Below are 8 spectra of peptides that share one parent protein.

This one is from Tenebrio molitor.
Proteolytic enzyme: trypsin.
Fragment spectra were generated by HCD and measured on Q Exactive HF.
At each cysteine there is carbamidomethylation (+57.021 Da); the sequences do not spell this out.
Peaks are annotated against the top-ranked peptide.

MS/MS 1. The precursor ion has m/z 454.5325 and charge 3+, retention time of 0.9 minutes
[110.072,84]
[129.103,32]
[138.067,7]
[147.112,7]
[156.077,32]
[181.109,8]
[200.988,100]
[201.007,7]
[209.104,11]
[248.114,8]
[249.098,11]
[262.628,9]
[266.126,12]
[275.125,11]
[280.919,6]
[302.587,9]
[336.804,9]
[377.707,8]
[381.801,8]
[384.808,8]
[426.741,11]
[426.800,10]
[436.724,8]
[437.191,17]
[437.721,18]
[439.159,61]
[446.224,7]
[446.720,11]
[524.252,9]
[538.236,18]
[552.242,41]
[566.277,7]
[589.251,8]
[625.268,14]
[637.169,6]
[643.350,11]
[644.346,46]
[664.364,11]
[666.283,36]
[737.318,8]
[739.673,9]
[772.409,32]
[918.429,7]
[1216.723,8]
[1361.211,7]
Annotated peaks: 156.077 y(1) +H; 437.191 y(4) +GSH; 538.236 y(5) +T; 625.268 y(6) +S; 209.104 b(2) +HA; 439.159 b(4) +DD; 552.242 b(5) +I; 666.283 b(6) +N; 737.318 b(7) +A; 138.067 y(1)-H2O; 275.125 y(2)-H2O; 181.109 a(2); 110.072 immonium H
Plausible peptides:
1. HADDINASTGSHH [0.99]

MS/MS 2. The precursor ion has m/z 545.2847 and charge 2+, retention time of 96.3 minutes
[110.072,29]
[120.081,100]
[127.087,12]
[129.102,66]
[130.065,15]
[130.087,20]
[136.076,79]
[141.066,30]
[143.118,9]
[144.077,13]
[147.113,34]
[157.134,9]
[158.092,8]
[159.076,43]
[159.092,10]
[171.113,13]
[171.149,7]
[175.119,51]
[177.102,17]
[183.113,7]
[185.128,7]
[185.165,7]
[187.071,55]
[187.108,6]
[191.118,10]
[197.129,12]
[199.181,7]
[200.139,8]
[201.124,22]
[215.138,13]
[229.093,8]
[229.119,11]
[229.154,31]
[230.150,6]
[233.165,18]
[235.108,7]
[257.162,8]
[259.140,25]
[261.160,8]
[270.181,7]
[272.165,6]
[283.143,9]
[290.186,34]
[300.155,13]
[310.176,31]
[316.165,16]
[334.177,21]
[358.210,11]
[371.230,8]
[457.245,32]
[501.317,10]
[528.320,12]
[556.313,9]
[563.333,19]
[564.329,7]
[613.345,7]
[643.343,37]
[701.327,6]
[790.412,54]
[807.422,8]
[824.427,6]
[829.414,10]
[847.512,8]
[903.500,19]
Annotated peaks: 147.113 y(1) +K; 310.176 y(2) +Y; 457.245 y(3) +F; 556.313 y(4) +V; 643.343 y(5) +S; 790.412 y(6) +F; 903.500 y(7) +I; 187.071 b(2) +GE; 300.155 b(3) +I; 129.102 y(1)-H2O; 130.087 y(1)-NH3; 159.076 a(2); 187.108 int. SV; 233.165 int. IF-CO; 235.108 int. FS; 261.160 int. IF; 316.165 int. FSV-H2O; 334.177 int. FSV; 120.081 immonium F; 136.076 immonium Y
Plausible peptides:
1. GEIFSVFYK [0.99]

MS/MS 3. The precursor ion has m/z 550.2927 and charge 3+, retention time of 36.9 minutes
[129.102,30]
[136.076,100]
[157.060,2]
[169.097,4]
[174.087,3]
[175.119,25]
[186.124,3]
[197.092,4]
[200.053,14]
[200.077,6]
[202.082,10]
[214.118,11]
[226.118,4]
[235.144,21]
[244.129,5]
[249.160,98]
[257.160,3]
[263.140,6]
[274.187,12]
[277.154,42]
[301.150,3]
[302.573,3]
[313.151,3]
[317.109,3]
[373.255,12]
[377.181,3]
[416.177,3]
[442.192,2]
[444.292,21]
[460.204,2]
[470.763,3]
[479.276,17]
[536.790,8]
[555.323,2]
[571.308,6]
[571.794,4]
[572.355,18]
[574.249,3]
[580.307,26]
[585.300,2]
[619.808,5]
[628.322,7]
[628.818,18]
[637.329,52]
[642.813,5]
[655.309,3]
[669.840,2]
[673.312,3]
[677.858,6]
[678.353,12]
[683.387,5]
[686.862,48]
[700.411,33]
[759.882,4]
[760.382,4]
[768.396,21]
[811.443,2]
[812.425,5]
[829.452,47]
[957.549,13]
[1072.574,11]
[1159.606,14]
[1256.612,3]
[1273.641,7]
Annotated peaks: 175.119 y(1) +R; 274.187 y(2) +V; 373.255 y(3) +V; 444.292 y(4) +A; 572.355 y(5) +Q; 700.411 y(6) +Q; 829.452 y(7) +E; 957.549 y(8) +K; 479.276 y(8) 2+; 1072.574 y(9) +D; 536.790 y(9) 2+; 1159.606 y(10) +S; 580.307 y(10) 2+; 1273.641 y(11) +N; 637.329 y(11) 2+; 686.862 y(12) 2+ +V; 768.396 y(13) 2+ +Y; 277.154 b(2) +IY; 257.160 y(2)-NH3; 555.323 y(5)-NH3; 683.387 y(6)-NH3; 811.443 y(7)-H2O; 812.425 y(7)-NH3; 470.763 y(8)-NH3 2+; 571.794 y(10)-NH3 2+; 1256.612 y(11)-NH3; 628.322 y(11)-H2O 2+; 628.818 y(11)-NH3 2+; 677.858 y(12)-H2O 2+; 678.353 y(12)-NH3 2+; 759.882 y(13)-NH3 2+; 249.160 a(2); 174.087 int. NS-CO; 186.124 int. VN-CO; 202.082 int. NS; 214.118 int. VN; 235.144 int. YV-CO; 244.129 int. DK; 263.140 int. YV; 301.150 int. VNS; 317.109 int. NSD; 377.181 int. YVN; 416.177 int. VNSD; 460.204 int. SDKE; 136.076 immonium Y; 760.382 y(13)-NH3 2+ isotope
Plausible peptides:
1. IYVNSDKEQQAVVR [0.99]

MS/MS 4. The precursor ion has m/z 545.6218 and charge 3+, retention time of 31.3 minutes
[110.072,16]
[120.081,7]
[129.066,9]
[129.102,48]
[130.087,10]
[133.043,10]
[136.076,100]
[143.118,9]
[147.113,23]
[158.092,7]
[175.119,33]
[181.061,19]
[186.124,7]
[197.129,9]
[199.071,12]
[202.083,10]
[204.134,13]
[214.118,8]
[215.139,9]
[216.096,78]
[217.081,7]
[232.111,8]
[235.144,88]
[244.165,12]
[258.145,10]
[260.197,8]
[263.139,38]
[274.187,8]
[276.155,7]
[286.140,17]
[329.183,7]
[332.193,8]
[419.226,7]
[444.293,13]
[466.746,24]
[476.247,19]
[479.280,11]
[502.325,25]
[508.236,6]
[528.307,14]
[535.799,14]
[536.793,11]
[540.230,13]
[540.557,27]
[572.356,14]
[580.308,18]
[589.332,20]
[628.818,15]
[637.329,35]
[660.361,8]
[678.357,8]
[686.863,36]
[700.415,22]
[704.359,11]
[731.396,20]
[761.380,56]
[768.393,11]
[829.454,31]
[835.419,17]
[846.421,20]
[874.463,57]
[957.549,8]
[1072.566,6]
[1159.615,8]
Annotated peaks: 175.119 y(1) +R; 274.187 y(2) +V; 444.293 y(4) +AV; 572.356 y(5) +Q; 700.415 y(6) +Q; 829.454 y(7) +E; 957.549 y(8) +K; 479.280 y(8) 2+; 1072.566 y(9) +D; 536.793 y(9) 2+; 1159.615 y(10) +S; 580.308 y(10) 2+; 637.329 y(11) 2+ +N; 686.863 y(12) 2+ +V; 768.393 y(13) 2+ +Y; 263.139 b(2) +VY; 476.247 b(4) +VN; 158.092 y(1)-NH3; 628.818 y(11)-NH3 2+; 235.144 a(2); 186.124 int. VN-CO; 202.083 int. NS; 214.118 int. VN; 258.145 int. KE; 136.076 immonium Y
Plausible peptides:
1. VYVNSDKEQQAVVR [0.99]

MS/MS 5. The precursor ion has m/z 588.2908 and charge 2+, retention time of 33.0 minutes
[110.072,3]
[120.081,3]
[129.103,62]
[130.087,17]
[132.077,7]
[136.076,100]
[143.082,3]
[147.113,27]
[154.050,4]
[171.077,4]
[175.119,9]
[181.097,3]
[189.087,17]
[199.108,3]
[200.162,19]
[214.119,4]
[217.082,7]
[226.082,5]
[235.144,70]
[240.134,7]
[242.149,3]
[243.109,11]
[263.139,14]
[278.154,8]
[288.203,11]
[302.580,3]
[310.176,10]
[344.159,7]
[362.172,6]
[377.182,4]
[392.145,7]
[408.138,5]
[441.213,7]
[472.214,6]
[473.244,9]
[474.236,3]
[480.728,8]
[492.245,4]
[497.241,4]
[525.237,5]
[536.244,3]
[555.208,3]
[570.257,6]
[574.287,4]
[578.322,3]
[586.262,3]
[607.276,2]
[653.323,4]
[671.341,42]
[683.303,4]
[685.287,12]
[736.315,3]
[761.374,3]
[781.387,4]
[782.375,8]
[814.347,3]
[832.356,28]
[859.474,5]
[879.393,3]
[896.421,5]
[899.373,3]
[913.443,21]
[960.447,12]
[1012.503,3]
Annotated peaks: 147.113 y(1) +K; 310.176 y(2) +Y; 473.244 y(3) +Y; 574.287 y(4) +T; 671.341 y(5) +P; 913.443 y(7) +NQ; 1012.503 y(8) +V; 263.139 b(2) +YV; 377.182 b(3) +N; 129.103 y(1)-H2O; 130.087 y(1)-NH3; 653.323 y(5)-H2O; 781.387 y(6)-H2O; 782.375 y(6)-NH3; 896.421 y(7)-NH3; 235.144 a(2); 181.097 int. PT-H2O; 199.108 int. PT; 214.119 int. VN; 243.109 int. NQ; 344.159 int. PTY-H2O; 362.172 int. PTY; 525.237 int. PTYY; 136.076 immonium Y
Plausible peptides:
1. YVNQPTYYK [0.99]
Probable co-eluting peptide: SEKFDEYMK, 2+, precursor 588.77. Ions: 217.082 b(2); 278.154 y(2); 441.213 y(3); 492.245 b(4); 570.257 y(4); 607.276 b(5); 685.287 y(5); 736.315 b(6); 832.356 y(6); 899.373 b(7); 960.447 y(7)

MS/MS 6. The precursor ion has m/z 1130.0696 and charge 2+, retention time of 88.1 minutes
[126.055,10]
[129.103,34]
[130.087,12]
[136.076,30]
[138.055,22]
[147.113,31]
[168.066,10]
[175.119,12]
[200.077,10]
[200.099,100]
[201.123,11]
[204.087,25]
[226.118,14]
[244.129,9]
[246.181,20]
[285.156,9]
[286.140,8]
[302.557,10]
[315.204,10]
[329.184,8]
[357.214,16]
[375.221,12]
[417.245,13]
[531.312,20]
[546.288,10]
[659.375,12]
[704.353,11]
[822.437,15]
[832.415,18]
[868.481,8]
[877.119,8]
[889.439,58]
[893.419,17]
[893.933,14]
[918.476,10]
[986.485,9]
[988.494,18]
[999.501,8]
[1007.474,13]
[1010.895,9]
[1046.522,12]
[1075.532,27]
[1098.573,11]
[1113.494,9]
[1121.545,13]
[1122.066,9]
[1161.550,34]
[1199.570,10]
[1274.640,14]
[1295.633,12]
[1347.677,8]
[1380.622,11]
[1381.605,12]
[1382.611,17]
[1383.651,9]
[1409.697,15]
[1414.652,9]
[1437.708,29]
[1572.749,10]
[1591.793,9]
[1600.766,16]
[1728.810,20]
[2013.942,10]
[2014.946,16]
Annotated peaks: 147.113 y(1) +K; 246.181 y(2) +V; 375.221 y(3) +E; 531.312 y(5) +GV; 659.375 y(6) +Q; 822.437 y(7) +Y; 1098.573 y(9) +LY; 918.476 b(8); 1046.522 b(9) +Q; 1161.550 b(10) +D; 1274.640 b(11) +L; 1437.708 b(12) +Y; 1600.766 b(13) +Y; 1728.810 b(14) +Q; 893.419 b(15) 2+ +G; 2013.942 b(17) +VE; 1007.474 b(17) 2+; 129.103 y(1)-H2O; 130.087 y(1)-NH3; 357.214 y(3)-H2O; 2014.946 y(17)-NH3; 1409.697 a(12); 1121.545 precursor-NH3 2+; 285.156 int. QGV; 286.140 int. GVE; 136.076 immonium Y
Plausible peptides:
1. ARLPSYTEQDLYYQGVEVK [0.99]

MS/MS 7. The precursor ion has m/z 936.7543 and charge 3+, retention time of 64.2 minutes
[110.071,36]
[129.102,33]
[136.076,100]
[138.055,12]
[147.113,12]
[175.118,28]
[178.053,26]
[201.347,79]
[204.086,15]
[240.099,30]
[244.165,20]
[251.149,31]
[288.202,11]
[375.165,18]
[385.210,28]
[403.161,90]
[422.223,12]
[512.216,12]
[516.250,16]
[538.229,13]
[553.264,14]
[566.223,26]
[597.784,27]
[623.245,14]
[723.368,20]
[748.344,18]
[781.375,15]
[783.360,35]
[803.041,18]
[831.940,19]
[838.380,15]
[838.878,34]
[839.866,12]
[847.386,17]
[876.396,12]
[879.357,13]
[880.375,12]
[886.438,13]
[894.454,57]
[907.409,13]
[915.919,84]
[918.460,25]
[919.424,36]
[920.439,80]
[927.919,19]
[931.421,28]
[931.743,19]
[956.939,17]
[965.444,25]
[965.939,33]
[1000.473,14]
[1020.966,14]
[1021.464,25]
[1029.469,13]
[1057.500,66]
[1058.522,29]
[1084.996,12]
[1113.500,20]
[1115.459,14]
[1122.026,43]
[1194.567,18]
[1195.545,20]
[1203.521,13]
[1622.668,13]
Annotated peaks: 175.118 y(1) +R; 288.202 y(2) +I; 723.368 y(6); 886.438 y(7) +Y; 1000.473 y(8) +N; 1057.500 y(9) +G; 1194.567 y(10) +H; 597.784 y(10) 2+; 783.360 y(14) 2+; 847.386 y(15) 2+ +Q; 915.919 y(16) 2+ +H; 965.444 y(17) 2+ +V; 1029.469 y(18) 2+ +Q; 1122.026 y(20) 2+ +GQ; 240.099 b(2) +(-17.03)-QQ; 403.161 b(3) +Y; 566.223 b(4) +Y; 623.245 b(5) +G; 879.357 b(7) +QQ; 876.396 b(15) 2+; 838.380 y(15)-H2O 2+; 838.878 y(15)-NH3 2+; 907.409 y(16)-NH3 2+; 956.939 y(17)-NH3 2+; 1020.966 y(18)-NH3 2+; 1084.996 y(19)-NH3 2+; 1113.500 y(20)-NH3 2+; 375.165 a(3); 538.229 a(4); 512.216 int. QYYG; 110.071 immonium H; 136.076 immonium Y; 965.939 y(17) 2+ isotope; 1021.464 y(18)-NH3 2+ isotope
Plausible peptides:
1. (-17.03)-QQYYGQQVHQGGQEHGNYNGYTIR [0.99]

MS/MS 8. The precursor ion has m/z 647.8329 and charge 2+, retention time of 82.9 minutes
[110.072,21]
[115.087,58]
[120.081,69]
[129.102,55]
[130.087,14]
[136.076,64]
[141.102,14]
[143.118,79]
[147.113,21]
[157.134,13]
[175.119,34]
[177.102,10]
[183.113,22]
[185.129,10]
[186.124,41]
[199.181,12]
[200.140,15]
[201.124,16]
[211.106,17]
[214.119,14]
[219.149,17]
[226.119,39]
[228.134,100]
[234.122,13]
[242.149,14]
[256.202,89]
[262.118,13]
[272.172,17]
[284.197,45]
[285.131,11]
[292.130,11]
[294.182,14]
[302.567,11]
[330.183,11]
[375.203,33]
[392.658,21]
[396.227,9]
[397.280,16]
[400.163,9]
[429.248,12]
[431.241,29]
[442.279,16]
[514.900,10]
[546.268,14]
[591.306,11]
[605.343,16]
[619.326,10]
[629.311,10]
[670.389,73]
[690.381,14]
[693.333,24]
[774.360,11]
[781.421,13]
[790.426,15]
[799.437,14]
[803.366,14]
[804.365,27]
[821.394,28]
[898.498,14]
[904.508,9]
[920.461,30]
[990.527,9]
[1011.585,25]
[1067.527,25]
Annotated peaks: 147.113 y(1) +K; 294.182 y(2) +F; 431.241 y(3) +H; 546.268 y(4) +D; 693.333 y(5) +F; 821.394 y(6) +Q; 920.461 y(7) +V; 1067.527 y(8) +F; 228.134 b(2) +LN; 375.203 b(3) +F; 129.102 y(1)-H2O; 130.087 y(1)-NH3; 804.365 y(6)-NH3; 211.106 b(2)-NH3; 200.140 a(2); 400.163 int. FDH; 110.072 immonium H; 120.081 immonium F
Plausible peptides:
1. LNFVQFDHFK [0.99]

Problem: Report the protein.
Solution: Uncharacterized protein (GEV33_014425, A0A8J6H507).